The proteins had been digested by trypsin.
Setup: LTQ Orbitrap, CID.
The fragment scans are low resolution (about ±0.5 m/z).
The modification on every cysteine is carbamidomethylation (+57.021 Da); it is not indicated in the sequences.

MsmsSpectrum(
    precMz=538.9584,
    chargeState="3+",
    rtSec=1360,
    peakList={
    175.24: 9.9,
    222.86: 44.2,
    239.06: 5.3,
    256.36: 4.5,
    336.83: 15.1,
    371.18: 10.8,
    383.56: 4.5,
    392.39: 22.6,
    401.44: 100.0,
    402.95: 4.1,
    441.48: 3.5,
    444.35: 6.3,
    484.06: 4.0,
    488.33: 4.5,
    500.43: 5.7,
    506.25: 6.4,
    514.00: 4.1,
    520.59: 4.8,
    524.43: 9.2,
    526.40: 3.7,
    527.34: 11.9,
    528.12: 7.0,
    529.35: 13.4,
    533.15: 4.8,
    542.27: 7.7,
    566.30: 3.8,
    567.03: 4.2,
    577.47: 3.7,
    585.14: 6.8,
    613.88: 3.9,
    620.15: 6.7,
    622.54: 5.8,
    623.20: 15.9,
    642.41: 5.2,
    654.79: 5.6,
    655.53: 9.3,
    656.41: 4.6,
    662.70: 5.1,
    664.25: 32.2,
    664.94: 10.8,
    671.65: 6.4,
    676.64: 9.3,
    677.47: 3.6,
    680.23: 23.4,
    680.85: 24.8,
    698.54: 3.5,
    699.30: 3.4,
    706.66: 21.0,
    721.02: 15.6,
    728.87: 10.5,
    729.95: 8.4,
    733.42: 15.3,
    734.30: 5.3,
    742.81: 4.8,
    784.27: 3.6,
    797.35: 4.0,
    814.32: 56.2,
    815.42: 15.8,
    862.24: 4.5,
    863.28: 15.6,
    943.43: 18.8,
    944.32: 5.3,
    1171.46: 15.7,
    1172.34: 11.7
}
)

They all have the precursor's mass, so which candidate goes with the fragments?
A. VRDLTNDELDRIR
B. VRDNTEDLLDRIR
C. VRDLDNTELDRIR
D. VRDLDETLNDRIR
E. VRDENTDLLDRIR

VRDLTNDELDRIR, candidate A.

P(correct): 99%
Peak assignments: 175.24 -> y1; 222.86 -> y3^2; 239.06 -> b2-NH3; 336.83 -> y5^2; 371.18 -> b3; 392.39 -> y6-H2O^2; 401.44 -> y6^2; 444.35 -> y3; 533.15 -> parent-H2O^3; 542.27 -> y4-NH3; 566.30 -> y9^2; 585.14 -> b5; 623.20 -> y10^2; 664.25 -> b11^2; 680.23 -> y11^2; 721.02 -> b12^2; 814.32 -> b7; 815.42 -> b7 13C; 943.43 -> b8; 944.32 -> b8 13C; 1171.46 -> b10; 1172.34 -> b10 13C